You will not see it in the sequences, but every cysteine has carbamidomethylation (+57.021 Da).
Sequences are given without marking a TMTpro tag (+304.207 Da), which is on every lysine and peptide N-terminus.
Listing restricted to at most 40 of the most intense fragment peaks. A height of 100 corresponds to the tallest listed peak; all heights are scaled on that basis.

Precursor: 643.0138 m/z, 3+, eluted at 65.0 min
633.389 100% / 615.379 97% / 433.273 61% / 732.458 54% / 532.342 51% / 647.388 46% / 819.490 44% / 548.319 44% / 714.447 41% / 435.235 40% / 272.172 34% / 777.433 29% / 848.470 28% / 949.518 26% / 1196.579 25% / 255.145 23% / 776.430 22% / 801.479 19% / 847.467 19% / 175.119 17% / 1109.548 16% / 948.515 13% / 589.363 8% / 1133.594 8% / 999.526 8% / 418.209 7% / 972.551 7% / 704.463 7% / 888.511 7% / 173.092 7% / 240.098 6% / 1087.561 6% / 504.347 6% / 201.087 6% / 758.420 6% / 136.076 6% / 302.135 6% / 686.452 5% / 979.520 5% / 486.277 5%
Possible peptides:
- QVTVSCTAEVLYPR [very strong, 99%]
PTMs: only the fixed ones; Molecular formula: C78[13C]7H140N20[15N]2O26S; Theoretical neutral mass: 1926.0205 Da; Precursor error: -0.5 ppm; Explained intensity: 82%; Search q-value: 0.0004; Protein match: Latexin (Lxn, Q64361); Location: 66-79; Taxon: Rattus norvegicus
Peak annotations: y1 (175.119), y2 (272.172), y3 (435.235), y4 (548.319), y5 (647.388), y6 (776.430), y7 (847.467), y8 (948.515), b1 (433.273), b2 (532.342), b3 (633.389), b4 (732.458), b5 (819.490), b6 (979.520), y2-NH3 (255.145), y3-NH3 (418.209), y6-H2O (758.420), b3-H2O (615.379), b4-H2O (714.447), b5-H2O (801.479), b8-H2O (1133.594), a2 (504.347), a4 (704.463), internal TA (173.092), internal AE (201.087), internal TAE (302.135), imm. Y (136.076)

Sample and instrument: Sample from Rattus norvegicus. Experimental condition: material: hippocampus; time: aged (70 weeks old at start); tmt mix: ethanol gavage and water gavage rats; fraction: 1. Peptides were produced with trypsin as the protease. Acquired on Q Exactive HF.